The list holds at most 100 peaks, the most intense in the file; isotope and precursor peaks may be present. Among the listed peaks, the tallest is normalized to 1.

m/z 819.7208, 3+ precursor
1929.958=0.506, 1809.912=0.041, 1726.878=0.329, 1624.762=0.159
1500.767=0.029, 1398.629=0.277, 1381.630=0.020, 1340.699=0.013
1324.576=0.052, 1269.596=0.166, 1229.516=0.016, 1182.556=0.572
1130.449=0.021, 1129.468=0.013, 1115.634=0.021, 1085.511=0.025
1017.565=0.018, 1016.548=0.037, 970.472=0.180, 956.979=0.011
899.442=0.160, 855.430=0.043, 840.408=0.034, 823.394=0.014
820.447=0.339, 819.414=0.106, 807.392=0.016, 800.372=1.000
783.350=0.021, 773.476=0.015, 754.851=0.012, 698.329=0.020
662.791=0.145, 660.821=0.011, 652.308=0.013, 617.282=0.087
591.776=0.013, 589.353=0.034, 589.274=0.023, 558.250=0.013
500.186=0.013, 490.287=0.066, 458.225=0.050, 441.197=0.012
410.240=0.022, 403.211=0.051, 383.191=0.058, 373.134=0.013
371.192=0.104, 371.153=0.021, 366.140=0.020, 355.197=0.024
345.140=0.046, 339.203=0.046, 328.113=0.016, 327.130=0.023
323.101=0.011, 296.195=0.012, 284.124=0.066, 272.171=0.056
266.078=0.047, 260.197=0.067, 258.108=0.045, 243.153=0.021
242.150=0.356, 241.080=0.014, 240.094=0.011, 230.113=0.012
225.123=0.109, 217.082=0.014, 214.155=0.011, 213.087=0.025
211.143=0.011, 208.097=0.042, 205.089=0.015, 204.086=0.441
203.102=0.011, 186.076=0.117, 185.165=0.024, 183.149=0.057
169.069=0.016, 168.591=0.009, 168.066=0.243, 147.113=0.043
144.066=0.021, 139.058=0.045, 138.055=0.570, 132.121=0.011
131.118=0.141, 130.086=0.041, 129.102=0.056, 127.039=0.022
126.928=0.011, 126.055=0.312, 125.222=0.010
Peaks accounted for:
* 147.113 = y1+
* 260.197 = y2+
* 490.287 = y4+
* 589.353 = y5+
* 773.476 = y7+
* 1016.548 = y9+
* 1115.634 = y10+
* 807.392 = y14++
* 129.102 = y1-H2O+
* 130.086 = y1-NH3+
* 660.821 = b12-H2O++
* 138.055 = HexNAc fragment
* 144.066 = HexNAc fragment
* 168.066 = HexNAc-2H2O
* 186.076 = HexNAc-H2O
* 204.086 = HexNAc
* 366.140 = HexHexNAc
* 1726.878 = Y0+
* 1929.958 = Y1+
* 139.058 = HexNAc fragment iso1
* 169.069 = HexNAc-2H2O iso1
* 205.089 = HexNAc iso1
Hits:
  LN[+730.2644]C[+57.0215]SHVNEAIVTEIK - 90%
Modified residues: an N-glycan of composition HexNAc2Hex2 on N2 and carbamidomethylation on C3
Chemical formula: C101H169N23O45S
Calculated mass: 2456.1364 Da
Precursor error: +1.7 ppm
Explained intensity: 33%
Organism: Nematostella vectensis
Measured neutral mass: 2456.141 Da

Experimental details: Sample organism: Nematostella vectensis. Enzyme used for proteolysis: trypsin. Spectra were acquired on Q Exactive. These are deconvoluted peaks, so an ion of higher charge, the precursor included, can appear at its 1+ m/z.